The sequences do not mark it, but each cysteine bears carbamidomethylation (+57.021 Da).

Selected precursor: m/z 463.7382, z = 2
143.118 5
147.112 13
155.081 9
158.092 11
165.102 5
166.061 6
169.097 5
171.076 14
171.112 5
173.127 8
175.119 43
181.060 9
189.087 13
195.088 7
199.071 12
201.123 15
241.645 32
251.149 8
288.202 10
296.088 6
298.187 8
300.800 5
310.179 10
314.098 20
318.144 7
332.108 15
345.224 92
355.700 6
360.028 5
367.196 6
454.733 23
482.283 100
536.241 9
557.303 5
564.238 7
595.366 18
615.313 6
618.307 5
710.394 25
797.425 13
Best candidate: ESDIHGLR
Confidence: very strong
Modified residues: none
Precursor mass error: +0.1 ppm
Matched intensity: 76%
Bonds covered: 7 of 7
Taxon: Rattus norvegicus
Termini: one end was not made by the enzyme
Stretches of unproven order: none
Ion assignments: y1 175.12; y2 288.20; y3 345.22; y4 482.28; y4++ 241.65; y5 595.37; y5++ 298.19; y6 710.39; y6++ 355.70; y7 797.43; b3 332.11; y1-NH3 158.09; b2-H2O 199.07; b3-H2O 314.10; b5-H2O 564.24; a2 189.09; precursor-H2O++ 454.73; int. GL-CO 143.12; int. GL 171.11; int. HG 195.09; int. IH 251.15

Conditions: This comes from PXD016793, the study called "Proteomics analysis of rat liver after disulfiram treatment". organism=Rattus norvegicus. The sample: strain: Sprague-Dawley; material: liver; treatment: disulfiram; dose: 100 mg/kg body weight; medium: standard diet; time: 12 weeks. The enzyme used for digestion was trypsin. Instrument = Q Exactive; fragmentation = HCD.